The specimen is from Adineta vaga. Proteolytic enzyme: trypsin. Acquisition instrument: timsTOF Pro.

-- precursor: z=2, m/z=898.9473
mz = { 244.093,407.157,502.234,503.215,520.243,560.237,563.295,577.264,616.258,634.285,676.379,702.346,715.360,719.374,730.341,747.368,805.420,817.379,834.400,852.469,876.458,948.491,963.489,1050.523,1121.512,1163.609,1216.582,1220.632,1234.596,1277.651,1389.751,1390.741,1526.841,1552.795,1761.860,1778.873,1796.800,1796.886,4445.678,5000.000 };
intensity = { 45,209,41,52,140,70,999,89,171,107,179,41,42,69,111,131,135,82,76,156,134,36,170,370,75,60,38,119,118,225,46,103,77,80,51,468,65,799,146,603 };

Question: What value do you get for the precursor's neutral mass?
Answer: It comes to 1795.880 Da, via (m/z − 1.00728) × 2.

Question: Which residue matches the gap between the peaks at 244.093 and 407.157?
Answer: A gap of 163.064 fits tyrosine (Y), residue mass 163.063.

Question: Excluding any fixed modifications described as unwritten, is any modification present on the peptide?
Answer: Nope.

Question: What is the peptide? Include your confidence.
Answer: QDYLGGLSSAEIPQYR
Assignment confidence: 99%

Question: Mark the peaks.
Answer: 563.30 is y4, 676.38 is y5, 805.42 is y6, 876.46 is y7, 963.49 is y8, 1050.52 is y9, 1163.61 is y10, 1220.63 is y11, 1277.65 is y12, 1390.74 is y13, 244.09 is b2, 407.16 is b3, 520.24 is b4, 577.26 is b5, 634.29 is b6, 747.37 is b7, 834.40 is b8, 1121.51 is b11, 1234.60 is b12, 502.23 is b4-H2O, 503.22 is b4-NH3, 560.24 is b5-NH3, 730.34 is b7-NH3, 817.38 is b8-NH3, 1216.58 is b12-H2O, 719.37 is a7, 1796.89 is precursor

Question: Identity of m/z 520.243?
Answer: m/z 520.243 is assigned as b4, that is, the first 4 residues (QDYL), charge 1+.

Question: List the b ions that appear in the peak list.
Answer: b2, b3, b4, b5, b6, b7, b8, b11 and b12.

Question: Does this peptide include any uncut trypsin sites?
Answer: Zero missed sites.